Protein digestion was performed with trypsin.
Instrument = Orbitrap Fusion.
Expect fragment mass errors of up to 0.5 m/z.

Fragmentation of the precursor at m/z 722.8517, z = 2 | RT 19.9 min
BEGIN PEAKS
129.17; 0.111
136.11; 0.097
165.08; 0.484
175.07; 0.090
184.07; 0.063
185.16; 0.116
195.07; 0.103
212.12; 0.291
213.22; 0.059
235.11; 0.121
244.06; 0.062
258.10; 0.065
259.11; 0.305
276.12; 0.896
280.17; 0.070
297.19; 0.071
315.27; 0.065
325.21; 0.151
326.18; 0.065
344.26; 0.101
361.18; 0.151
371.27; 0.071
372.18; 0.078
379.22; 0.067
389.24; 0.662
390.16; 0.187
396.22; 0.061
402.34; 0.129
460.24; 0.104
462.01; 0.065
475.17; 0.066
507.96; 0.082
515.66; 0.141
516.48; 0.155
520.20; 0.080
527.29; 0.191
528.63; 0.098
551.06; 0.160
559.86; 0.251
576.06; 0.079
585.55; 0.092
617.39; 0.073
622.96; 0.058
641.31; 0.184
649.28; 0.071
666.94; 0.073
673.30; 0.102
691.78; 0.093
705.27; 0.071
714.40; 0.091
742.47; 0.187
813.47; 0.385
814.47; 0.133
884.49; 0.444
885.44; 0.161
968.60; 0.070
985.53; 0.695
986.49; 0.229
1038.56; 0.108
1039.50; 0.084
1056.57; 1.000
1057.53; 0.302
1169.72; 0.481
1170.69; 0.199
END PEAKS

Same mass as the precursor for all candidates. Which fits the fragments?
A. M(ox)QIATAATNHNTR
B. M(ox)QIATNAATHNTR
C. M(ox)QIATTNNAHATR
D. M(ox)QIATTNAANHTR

Option A. b and y ion matches: 16 for A, 13 for B, 11 for C and 12 for D.

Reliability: near certain, 99%
What each peak is:
175.07: y1 +R
527.29: y4 +HNT
641.31: y5 +N
742.47: y6 +T
813.47: y7 +A
884.49: y8 +A
985.53: y9 +T
1056.57: y10 +A
1169.72: y11 +I
389.24: b3 +M(ox)QI
460.24: b4 +A
968.60: y9-NH3
258.10: b2-H2O
259.11: b2-NH3
371.27: b3-H2O
361.18: a3
276.12: b2 or y2
585.55: y11++ or b11++
1038.56: b10-NH3 or y10-H2O
814.47: y7 iso1
885.44: y8 iso1
986.49: y9 iso1
1057.53: y10 iso1
1170.69: y11 iso1